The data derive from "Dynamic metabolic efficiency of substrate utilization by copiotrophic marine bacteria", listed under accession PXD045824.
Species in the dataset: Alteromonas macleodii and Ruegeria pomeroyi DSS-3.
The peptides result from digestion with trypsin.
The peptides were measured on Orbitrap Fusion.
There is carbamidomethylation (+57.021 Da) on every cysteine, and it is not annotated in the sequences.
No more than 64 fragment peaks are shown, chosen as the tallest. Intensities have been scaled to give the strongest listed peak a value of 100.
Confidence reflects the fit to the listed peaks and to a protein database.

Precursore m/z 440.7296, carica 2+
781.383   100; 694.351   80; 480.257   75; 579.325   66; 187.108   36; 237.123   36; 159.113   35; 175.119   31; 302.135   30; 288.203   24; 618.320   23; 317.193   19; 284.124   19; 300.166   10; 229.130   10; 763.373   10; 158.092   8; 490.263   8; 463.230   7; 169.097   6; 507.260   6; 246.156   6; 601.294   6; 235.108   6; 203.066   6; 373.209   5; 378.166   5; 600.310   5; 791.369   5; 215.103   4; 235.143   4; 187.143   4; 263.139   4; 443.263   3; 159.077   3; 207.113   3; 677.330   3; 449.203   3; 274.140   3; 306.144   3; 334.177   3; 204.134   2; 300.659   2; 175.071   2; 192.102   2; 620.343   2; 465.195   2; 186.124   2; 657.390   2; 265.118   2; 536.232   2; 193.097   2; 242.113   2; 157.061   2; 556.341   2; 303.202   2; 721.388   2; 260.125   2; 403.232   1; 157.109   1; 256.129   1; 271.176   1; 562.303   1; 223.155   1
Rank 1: VSDVYAAR
Posterior probability: 99%
Lower-ranked matches: none
Calculated mass: 879.4450 Da
Intensity explained: 79%
Bonds covered: 7 of 7
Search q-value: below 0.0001
Protein match: Protein translocase subunit SecD (secD, Q5LR11)
What each peak is:
781.383   100 <y7>; 694.351   80 <y6>; 480.257   75 <y4>; 579.325   66 <y5>; 187.108   36 <b2>; 237.123   36 <?>; 159.113   35 <a2>; 175.119   31 <y1>; 302.135   30 <b3>; 288.203   24 <?>; 618.320   23 <?>; 317.193   19 <y3>; 284.124   19 <b3-H2O>; 300.166   10 <y3-NH3>; 229.130   10 <y2-NH3>; 763.373   10 <y7-H2O>; 158.092   8 <y1-NH3>; 490.263   8 <?>; 463.230   7 <y4-NH3>; 169.097   6 <b2-H2O>; 507.260   6 <?>; 246.156   6 <y2>; 601.294   6 <?>; 235.108   6 <int(YA)>; 203.066   6 <int(SD)>; 373.209   5 <?>; 378.166   5 <int(DVY)>; 600.310   5 <?>; 791.369   5 <?>; 215.103   4 <int(DV)>; 235.143   4 <int(VY-CO)>; 187.143   4 <?>; 263.139   4 <int(VY)>; 443.263   3 <?>; 159.077   3 <?>; 207.113   3 <int(YA-CO)>; 677.330   3 <y6-NH3>; 449.203   3 <int(DVYA)>; 274.140   3 <a3>; 306.144   3 <int(YAA)>; 334.177   3 <int(VYA)>; 204.134   2 <?>; 300.659   2 <?>; 175.071   2 <int(SD-CO)>; 192.102   2 <?>; 620.343   2 <?>; 465.195   2 <int(SDVY)>; 186.124   2 <?>; 657.390   2 <?>; 265.118   2 <?>; 536.232   2 <?>; 193.097   2 <?>; 242.113   2 <?>; 157.061   2 <?>; 556.341   2 <?>; 303.202   2 <?>; 721.388   2 <?>; 260.125   2 <?>; 403.232   1 <?>; 157.109   1 <y1-H2O>; 256.129   1 <?>; 271.176   1 <?>; 562.303   1 <y5-NH3>; 223.155   1 <?>